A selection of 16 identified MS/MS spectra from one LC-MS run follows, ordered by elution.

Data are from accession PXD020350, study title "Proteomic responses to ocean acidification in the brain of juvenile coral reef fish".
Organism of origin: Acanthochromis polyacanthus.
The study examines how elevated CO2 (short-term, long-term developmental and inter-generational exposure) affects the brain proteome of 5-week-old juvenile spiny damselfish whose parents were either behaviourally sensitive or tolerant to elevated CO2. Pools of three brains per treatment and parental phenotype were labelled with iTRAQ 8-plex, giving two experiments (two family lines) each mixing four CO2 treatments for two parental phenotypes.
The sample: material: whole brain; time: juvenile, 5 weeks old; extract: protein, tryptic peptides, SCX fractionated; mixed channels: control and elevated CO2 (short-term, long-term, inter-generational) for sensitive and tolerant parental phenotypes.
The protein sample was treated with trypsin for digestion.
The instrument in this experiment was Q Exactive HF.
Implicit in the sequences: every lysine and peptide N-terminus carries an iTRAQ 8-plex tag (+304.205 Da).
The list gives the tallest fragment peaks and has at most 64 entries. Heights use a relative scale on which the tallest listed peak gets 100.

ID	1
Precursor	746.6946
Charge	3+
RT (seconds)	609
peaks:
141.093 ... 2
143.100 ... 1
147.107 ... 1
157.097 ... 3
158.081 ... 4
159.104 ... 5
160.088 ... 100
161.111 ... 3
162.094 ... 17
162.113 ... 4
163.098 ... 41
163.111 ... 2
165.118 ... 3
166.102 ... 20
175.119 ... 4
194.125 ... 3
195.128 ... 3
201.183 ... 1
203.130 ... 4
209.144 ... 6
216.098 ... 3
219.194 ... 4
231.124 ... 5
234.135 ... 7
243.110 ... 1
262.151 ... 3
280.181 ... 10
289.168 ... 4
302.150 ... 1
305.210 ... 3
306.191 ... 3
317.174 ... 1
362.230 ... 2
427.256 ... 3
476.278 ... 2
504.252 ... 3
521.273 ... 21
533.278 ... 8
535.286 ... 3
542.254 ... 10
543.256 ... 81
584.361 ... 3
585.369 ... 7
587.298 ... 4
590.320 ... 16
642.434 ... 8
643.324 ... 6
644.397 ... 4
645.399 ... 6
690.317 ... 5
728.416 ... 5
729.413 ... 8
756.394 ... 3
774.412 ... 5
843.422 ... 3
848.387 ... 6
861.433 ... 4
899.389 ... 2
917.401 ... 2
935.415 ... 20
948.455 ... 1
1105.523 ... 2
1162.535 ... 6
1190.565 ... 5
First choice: GGGGGPSSSQGGISTGGENQSR
Assignment confidence: 99%
Peaks accounted for: y1 175.119, y2 262.151, y4 504.252, y6 690.317, y8 848.387, y9 935.415, y11 1105.523, y12 1162.535, b1 362.230, b3 476.278, b5 590.320, b7 774.412, b8 861.433, b9 948.455, b12 1190.565, y9-H2O 917.401, b7-H2O 756.394, b8-H2O 843.422, cleaved tag 305.210

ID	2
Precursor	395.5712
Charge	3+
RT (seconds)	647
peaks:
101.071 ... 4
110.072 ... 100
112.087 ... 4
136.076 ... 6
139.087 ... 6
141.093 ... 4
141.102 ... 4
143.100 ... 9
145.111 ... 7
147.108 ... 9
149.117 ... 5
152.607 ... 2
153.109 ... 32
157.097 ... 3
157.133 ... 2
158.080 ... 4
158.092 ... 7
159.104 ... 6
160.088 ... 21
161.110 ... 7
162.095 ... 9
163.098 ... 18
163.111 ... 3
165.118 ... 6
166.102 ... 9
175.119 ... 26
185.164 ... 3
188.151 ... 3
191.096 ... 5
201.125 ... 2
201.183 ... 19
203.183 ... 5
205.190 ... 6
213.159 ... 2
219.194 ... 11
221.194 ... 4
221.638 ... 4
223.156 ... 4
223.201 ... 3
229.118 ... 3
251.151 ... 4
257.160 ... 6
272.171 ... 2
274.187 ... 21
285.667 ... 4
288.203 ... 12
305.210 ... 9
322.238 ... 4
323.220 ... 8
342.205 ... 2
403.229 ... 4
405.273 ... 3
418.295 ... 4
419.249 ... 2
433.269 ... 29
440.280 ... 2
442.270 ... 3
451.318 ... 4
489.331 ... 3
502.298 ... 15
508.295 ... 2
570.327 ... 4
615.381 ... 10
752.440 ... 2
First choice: QHLVEVR
Assignment confidence: 99%
Peaks accounted for: y1 175.119, y2 274.187, y3 403.229, y4 502.298, y5 615.381, y6 752.440, b1 433.269, b2 570.327, b2^2 285.667, b3^2 342.205, y1-NH3 158.092, y2-NH3 257.160, a1 405.273, internal-LV-CO 185.164, internal-VE-CO 201.125, internal-LV 213.159, internal-HL-CO 223.156, internal-VE 229.118, internal-HL 251.151, Imm-Q 101.071, Imm-H 110.072, Imm-R-NH3 112.087, cleaved tag 305.210

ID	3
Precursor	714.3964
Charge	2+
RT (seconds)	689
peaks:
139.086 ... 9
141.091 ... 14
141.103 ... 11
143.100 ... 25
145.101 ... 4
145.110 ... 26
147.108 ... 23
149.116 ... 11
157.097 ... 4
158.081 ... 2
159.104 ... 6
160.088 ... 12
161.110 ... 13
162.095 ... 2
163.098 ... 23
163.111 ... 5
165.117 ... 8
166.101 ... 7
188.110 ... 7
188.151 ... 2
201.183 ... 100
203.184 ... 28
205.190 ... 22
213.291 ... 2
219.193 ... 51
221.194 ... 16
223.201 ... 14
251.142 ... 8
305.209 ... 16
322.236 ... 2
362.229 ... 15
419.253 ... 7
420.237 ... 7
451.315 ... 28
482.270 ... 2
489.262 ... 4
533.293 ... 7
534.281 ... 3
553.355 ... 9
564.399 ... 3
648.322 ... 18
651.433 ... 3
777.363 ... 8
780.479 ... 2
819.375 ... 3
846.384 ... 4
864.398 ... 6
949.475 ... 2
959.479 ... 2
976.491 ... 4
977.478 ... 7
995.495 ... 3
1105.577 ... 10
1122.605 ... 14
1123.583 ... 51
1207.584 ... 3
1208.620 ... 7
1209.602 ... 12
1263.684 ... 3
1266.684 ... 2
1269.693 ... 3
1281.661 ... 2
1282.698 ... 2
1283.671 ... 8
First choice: GGNDESLK
Assignment confidence: 90%
Peaks accounted for: y1 451.315, y2 564.399, y3 651.433, y4 780.479, b1 362.229, b2 419.253, b3 533.293, b4 648.322, b5 777.363, b6 864.398, b7 977.478, b6-H2O 846.384, cleaved tag 305.209

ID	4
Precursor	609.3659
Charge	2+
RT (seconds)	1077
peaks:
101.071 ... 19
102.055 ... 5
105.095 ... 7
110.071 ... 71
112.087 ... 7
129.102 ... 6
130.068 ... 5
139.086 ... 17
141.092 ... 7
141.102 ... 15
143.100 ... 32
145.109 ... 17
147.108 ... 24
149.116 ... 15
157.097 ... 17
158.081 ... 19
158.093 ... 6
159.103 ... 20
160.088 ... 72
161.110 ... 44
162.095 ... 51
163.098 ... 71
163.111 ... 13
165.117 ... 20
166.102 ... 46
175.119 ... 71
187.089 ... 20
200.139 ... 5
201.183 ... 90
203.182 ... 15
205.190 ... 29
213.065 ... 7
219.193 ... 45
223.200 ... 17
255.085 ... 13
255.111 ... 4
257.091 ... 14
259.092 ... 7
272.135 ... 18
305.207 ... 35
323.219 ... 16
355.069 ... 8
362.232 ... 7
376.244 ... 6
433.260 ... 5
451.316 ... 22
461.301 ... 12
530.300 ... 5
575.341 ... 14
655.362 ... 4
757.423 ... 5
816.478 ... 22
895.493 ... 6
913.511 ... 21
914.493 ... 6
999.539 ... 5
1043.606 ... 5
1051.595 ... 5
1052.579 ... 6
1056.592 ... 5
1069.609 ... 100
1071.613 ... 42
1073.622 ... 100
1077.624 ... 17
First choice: GVNIGALNR
Assignment confidence: 90%
Peaks accounted for: y1 175.119, y5 530.300, y7 757.423, b1 362.232, b2 461.301, b3 575.341, b6 816.478, b8 1043.606, y1-NH3 158.093, y2-NH3 272.135, Imm-R-NH3 112.087

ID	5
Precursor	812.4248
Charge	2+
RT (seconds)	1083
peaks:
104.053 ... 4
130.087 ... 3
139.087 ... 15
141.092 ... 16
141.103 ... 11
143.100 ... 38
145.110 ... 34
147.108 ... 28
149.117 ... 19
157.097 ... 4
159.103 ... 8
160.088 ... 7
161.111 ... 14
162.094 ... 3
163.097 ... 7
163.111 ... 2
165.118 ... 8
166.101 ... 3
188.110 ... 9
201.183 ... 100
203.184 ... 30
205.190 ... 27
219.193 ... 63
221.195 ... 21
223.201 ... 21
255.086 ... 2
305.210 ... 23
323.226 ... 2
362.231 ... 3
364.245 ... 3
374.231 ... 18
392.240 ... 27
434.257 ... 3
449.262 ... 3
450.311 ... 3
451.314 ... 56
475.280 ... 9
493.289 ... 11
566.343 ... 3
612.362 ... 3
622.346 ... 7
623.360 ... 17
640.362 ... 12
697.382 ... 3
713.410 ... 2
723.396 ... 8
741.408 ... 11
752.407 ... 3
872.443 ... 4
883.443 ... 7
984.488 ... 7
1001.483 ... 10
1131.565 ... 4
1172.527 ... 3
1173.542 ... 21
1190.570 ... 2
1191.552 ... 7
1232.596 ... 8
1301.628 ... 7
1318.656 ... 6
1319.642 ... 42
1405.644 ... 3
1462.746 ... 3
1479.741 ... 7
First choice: STFTMEGDK
Assignment confidence: 99%
Peaks accounted for: y1 451.314, y2 566.343, y3 623.360, y4 752.407, y5 883.443, y6 984.488, y7 1131.565, y8 1232.596, b1 392.240, b2 493.289, b3 640.362, b4 741.408, b5 872.443, b6 1001.483, b8 1173.542, b2-H2O 475.280, b3-H2O 622.346, b4-H2O 723.396, a1 364.245, a3 612.362, a4 713.410, Imm-M 104.053, cleaved tag 305.210

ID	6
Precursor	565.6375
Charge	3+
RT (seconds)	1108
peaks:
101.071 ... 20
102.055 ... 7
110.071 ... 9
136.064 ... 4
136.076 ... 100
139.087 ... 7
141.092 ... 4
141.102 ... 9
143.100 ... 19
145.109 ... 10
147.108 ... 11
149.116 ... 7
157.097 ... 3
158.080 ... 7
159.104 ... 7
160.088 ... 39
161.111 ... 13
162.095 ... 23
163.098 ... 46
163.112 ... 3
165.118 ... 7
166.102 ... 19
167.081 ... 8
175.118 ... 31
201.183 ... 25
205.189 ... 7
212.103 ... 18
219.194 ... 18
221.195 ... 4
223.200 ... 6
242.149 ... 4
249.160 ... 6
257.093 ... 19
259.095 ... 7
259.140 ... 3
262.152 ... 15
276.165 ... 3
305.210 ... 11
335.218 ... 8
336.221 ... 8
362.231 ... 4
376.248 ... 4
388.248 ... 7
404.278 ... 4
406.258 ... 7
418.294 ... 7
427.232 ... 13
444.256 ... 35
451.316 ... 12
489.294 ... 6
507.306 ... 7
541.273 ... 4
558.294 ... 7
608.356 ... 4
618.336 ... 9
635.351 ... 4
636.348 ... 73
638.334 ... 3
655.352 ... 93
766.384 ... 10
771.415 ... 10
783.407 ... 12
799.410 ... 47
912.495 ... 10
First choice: TTEYLQPNPATR
Assignment confidence: 99%
Peaks accounted for: y1 175.118, y2 276.165, y4 444.256, y5 558.294, y6 655.352, y7 783.407, b1 406.258, b2 507.306, b3 636.348, b4 799.410, b5 912.495, y2-NH3 259.140, y4-NH3 427.232, y5-NH3 541.273, y7-NH3 766.384, b2-H2O 489.294, b3-H2O 618.336, a3 608.356, a4 771.415, internal-PN 212.103, internal-LQ 242.149, Imm-Q 101.071, Imm-E 102.055, Imm-Y 136.076, cleaved tag 305.210

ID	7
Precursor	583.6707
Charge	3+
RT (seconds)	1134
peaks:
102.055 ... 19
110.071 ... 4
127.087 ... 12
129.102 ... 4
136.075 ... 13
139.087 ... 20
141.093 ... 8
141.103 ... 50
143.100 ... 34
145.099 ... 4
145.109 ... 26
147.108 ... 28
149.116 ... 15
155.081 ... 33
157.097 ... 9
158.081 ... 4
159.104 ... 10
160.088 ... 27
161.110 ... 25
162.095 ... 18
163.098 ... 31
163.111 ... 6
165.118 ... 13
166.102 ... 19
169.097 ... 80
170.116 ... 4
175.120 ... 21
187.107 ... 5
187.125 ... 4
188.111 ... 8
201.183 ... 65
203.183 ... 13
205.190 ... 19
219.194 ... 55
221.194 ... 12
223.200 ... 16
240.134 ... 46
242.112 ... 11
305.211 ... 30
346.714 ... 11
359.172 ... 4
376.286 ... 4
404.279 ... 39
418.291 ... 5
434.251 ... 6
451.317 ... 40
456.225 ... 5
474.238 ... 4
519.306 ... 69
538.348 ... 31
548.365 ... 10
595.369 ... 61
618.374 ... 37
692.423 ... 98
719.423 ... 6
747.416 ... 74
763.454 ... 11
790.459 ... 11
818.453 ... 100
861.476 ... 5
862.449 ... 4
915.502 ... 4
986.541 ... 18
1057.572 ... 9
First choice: VDVEAPAAPGSK
Assignment confidence: 99%
Peaks accounted for: y1 451.317, y2 538.348, y3 595.369, y4 692.423, y4^2 346.714, y5 763.454, b1 404.279, b2 519.306, b3 618.374, b4 747.416, b5 818.453, b6 915.502, b7 986.541, b8 1057.572, a1 376.286, a4 719.423, a5 790.459, internal-PG-CO 127.087, internal-AP-CO 141.103, internal-PG 155.081, internal-AP 169.097, internal-APA 240.134, internal-PGS 242.112, Imm-E 102.055, cleaved tag 305.211

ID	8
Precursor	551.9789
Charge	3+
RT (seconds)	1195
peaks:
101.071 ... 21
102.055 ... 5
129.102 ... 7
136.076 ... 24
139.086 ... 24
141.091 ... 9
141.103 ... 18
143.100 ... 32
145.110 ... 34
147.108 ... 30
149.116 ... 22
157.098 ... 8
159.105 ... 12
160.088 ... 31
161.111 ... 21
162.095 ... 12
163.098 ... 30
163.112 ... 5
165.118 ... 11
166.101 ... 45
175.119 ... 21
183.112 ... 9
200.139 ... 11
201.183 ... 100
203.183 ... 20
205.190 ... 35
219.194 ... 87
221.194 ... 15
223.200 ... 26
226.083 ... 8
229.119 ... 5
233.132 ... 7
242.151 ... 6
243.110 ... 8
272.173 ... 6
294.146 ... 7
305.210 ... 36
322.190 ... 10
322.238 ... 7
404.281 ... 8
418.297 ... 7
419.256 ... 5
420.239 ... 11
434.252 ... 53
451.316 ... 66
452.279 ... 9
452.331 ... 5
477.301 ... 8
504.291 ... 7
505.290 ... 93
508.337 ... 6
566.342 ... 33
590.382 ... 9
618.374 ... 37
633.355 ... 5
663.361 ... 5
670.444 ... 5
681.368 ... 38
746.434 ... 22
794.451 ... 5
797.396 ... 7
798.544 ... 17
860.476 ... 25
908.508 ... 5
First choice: EALQNLDDK
Assignment confidence: 99%
Peaks accounted for: y1 451.316, y2 566.342, y3 681.368, y4 794.451, b1 434.252, b2 505.290, b3 618.374, b4 746.434, b5 860.476, y3-H2O 663.361, a3 590.382, Imm-Q 101.071, Imm-E 102.055, cleaved tag 305.210

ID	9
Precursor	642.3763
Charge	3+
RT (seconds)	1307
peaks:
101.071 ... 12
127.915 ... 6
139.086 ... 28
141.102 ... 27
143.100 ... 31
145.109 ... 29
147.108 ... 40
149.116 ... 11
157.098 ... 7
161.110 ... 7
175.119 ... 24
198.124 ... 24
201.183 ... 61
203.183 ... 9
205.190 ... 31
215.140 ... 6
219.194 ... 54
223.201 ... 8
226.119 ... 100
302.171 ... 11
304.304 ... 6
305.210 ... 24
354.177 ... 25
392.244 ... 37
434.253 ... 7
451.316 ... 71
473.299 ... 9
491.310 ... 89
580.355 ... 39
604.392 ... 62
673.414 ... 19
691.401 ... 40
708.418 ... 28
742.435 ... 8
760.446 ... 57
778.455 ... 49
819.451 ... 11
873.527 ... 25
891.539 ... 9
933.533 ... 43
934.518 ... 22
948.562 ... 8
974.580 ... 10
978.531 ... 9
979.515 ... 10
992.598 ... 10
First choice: SVISSITPQQEK
Assignment confidence: 99%
Peaks accounted for: y1 451.316, y2 580.355, y3 708.418, y5 933.533, b1 392.244, b2 491.310, b3 604.392, b5 778.455, b6 891.539, b7 992.598, y3-NH3 691.401, y4-NH3 819.451, b2-H2O 473.299, b4-H2O 673.414, b5-H2O 760.446, b6-H2O 873.527, b7-H2O 974.580, internal-PQ-CO 198.124, internal-IT 215.140, internal-PQ 226.119, internal-SIT 302.171, internal-PQQ 354.177, Imm-Q 101.071, cleaved tag 305.210

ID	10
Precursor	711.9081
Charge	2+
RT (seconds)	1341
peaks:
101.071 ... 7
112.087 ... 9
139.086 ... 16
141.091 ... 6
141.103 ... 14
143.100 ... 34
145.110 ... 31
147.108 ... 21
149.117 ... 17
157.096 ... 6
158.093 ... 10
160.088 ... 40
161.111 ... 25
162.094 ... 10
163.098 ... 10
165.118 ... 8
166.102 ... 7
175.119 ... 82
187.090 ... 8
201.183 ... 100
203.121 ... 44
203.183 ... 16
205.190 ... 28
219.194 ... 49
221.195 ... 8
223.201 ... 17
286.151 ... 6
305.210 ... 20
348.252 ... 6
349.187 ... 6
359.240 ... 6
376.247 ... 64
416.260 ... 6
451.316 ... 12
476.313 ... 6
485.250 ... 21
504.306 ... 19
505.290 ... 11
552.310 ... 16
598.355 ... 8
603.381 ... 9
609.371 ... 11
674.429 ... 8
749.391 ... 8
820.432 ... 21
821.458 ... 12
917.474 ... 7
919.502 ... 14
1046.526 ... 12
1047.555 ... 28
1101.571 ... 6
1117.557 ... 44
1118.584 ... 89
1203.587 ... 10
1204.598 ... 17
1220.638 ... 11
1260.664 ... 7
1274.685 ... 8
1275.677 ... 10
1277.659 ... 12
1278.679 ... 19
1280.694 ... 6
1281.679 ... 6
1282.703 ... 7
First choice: AQVAFLQGER
Assignment confidence: 90%
Peaks accounted for: y1 175.119, y6 749.391, y7 820.432, y8 919.502, y9 1047.555, b1 376.247, b2 504.306, b3 603.381, y1-NH3 158.093, y2-H2O 286.151, a1 348.252, a2 476.313, Imm-Q 101.071, Imm-R-NH3 112.087, cleaved tag 305.210

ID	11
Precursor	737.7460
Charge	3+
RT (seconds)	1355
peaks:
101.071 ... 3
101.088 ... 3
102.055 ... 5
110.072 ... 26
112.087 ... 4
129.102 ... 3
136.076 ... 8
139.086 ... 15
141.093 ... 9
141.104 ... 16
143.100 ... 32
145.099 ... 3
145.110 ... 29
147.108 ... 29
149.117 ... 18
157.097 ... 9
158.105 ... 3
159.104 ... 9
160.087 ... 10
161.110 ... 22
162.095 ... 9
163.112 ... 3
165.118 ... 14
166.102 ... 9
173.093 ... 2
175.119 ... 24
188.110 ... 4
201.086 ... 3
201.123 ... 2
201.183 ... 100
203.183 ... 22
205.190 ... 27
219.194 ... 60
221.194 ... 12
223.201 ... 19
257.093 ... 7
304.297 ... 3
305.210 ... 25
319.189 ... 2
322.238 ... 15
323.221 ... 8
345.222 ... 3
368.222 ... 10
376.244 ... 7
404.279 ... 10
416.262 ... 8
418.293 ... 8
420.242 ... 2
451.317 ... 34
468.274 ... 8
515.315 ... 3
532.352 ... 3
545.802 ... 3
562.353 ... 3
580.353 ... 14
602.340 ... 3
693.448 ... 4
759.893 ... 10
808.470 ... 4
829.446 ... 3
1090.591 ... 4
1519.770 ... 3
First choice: ARPFQEGLAEDIEK
Assignment confidence: 90%
Peaks accounted for: y1 451.317, y2 580.353, y3 693.448, y4 808.470, b1 376.244, b2 532.352, b7 1090.591, b7^2 545.802, b8^2 602.340, b11^2 759.893, y2-H2O 562.353, b2-NH3 515.315, Imm-Q 101.071, Imm-E 102.055, Imm-R-NH3 112.087, cleaved tag 305.210

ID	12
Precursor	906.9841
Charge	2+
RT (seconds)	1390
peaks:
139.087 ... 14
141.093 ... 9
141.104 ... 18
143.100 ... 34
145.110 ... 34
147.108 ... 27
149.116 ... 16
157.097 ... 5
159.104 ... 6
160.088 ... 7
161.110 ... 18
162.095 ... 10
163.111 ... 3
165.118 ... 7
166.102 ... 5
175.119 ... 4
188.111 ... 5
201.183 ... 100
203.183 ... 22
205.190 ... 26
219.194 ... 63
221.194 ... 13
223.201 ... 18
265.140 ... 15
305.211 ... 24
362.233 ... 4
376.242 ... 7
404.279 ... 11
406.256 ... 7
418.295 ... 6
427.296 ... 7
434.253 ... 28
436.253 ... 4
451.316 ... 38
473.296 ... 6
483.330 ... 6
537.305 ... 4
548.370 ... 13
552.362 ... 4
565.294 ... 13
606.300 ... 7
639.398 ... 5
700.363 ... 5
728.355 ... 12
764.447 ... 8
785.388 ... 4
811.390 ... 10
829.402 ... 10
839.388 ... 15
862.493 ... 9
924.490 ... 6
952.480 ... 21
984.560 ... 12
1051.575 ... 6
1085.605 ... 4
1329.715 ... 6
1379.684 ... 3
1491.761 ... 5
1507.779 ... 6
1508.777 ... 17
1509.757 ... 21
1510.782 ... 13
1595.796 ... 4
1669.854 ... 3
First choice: EMYTPTFSTK
Assignment confidence: 99%
Peaks accounted for: y1 451.316, y2 552.362, y3 639.398, y6 984.560, y7 1085.605, b1 434.253, b2 565.294, b3 728.355, b4 829.402, b4-H2O 811.390, a1 406.256, a3 700.363, cleaved tag 305.211

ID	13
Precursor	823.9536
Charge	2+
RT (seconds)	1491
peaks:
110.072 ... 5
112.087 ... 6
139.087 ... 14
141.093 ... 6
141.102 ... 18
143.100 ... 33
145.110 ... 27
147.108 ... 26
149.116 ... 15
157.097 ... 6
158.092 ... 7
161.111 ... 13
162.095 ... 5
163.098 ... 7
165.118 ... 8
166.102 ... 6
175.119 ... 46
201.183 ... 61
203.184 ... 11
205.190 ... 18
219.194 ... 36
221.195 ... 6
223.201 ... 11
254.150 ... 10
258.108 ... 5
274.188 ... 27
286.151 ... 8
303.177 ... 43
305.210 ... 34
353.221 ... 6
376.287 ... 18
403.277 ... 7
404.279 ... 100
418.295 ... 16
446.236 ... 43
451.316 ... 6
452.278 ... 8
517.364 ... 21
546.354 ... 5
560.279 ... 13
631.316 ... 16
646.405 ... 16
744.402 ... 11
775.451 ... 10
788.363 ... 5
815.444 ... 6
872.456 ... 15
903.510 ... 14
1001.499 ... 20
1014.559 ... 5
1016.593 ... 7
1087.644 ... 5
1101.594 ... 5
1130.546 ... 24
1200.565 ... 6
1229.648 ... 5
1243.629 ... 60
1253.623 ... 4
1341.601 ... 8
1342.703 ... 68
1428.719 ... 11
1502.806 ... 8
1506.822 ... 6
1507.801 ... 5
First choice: VLEEQLAGAEQR
Assignment confidence: 99%
Peaks accounted for: y1 175.119, y2 303.177, y5 560.279, y6 631.316, y7 744.402, y8 872.456, y9 1001.499, y10 1130.546, y11 1243.629, b1 404.279, b2 517.364, b3 646.405, b4 775.451, b5 903.510, b6 1016.593, y1-NH3 158.092, y2-NH3 286.151, a1 376.287, precursor-NH3^2 815.444, internal-EQ 258.108, Imm-R-NH3 112.087, cleaved tag 305.210

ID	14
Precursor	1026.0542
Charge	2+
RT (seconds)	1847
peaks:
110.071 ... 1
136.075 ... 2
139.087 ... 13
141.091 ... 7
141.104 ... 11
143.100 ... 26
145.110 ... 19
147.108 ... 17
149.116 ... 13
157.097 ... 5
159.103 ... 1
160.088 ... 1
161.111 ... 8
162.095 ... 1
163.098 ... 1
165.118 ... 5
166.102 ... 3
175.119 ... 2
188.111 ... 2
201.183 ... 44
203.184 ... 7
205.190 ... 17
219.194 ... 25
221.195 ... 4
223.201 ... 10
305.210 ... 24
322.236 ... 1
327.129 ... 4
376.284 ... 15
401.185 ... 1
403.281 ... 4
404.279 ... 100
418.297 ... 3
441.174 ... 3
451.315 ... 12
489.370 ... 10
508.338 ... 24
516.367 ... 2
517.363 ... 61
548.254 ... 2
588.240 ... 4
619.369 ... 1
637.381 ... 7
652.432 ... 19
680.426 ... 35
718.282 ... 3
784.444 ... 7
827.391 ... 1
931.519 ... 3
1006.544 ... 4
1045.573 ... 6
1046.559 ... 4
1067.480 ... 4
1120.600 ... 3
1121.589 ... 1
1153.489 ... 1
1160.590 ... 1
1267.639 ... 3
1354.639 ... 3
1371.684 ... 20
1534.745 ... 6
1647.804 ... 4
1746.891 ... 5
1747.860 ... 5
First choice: VLYPNDNFFEGK
Assignment confidence: 99%
Peaks accounted for: y1 451.315, y2 508.338, y3 637.381, y4 784.444, y5 931.519, y6 1045.573, y7 1160.590, y9 1371.684, y10 1534.745, y11 1647.804, b1 404.279, b2 517.363, b3 680.426, b6 1006.544, b7 1120.600, b8 1267.639, y3-H2O 619.369, y9-NH3 1354.639, a1 376.284, a2 489.370, a3 652.432, internal-PND 327.129, internal-PNDN 441.174, internal-PNDNF 588.240, Imm-Y 136.075, cleaved tag 305.210

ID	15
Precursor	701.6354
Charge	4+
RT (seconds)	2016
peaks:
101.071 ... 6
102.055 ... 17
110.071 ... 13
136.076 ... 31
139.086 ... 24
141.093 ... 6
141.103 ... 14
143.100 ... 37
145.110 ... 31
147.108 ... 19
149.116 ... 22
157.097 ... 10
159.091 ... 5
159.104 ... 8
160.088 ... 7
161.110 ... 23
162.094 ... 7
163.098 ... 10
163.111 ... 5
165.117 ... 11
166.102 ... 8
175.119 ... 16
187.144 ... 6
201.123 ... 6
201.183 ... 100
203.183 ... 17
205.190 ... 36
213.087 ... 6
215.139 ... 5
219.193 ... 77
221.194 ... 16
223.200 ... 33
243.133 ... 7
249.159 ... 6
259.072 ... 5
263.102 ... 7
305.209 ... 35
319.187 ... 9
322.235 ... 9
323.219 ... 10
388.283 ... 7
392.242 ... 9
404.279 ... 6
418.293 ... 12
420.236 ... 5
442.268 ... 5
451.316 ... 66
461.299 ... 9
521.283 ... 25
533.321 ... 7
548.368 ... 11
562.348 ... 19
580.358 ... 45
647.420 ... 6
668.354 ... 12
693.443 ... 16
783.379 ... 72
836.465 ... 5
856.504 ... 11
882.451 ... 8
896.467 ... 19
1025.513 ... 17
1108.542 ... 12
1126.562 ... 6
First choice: SEFDLETIKEM[Oxidation]YLEK
Assignment confidence: 99%
Peaks accounted for: y1 451.316, y2 580.358, y3 693.443, y4 856.504, b1 392.242, b2 521.283, b3 668.354, b4 783.379, b5 896.467, b6 1025.513, b7 1126.562, b9^2 836.465, y2-H2O 562.348, y4-NH3^2 420.236, b7-H2O 1108.542, Imm-E 102.055, Imm-Y 136.076, cleaved tag 305.209

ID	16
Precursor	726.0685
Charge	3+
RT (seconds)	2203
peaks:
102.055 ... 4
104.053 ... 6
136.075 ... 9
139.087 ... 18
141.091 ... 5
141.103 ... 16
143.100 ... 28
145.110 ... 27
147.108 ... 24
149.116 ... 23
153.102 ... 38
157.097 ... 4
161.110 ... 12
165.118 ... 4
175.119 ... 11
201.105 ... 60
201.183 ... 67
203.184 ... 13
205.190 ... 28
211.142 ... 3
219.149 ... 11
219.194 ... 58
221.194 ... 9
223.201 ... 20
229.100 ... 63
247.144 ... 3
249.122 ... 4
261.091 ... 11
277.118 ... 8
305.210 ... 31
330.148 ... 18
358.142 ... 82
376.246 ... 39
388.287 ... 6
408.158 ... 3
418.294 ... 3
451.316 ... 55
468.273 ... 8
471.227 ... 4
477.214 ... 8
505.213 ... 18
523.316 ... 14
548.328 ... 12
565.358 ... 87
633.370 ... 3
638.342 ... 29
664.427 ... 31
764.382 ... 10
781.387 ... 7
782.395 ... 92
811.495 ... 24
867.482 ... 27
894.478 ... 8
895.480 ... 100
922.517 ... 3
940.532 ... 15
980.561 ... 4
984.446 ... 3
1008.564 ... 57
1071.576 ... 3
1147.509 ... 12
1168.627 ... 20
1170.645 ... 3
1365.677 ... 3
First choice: AFDSGILPMEFVNK
Assignment confidence: 99%
Peaks accounted for: y1 451.316, y2 565.358, y3 664.427, y4 811.495, y5 940.532, y6 1071.576, y7 1168.627, b1 376.246, b2 523.316, b3 638.342, b5 782.395, b6 895.480, b7 1008.564, y2-NH3 548.328, b5-H2O 764.382, a6 867.482, a7 980.561, internal-PM-CO 201.105, internal-LP 211.142, internal-FV-CO 219.149, internal-PM 229.100, internal-FV 247.144, internal-EF-CO 249.122, internal-ME 261.091, internal-EF 277.118, internal-PME 358.142, internal-MEF 408.158, internal-LPME 471.227, internal-PMEF 505.213, Imm-E 102.055, Imm-M 104.053, cleaved tag 305.210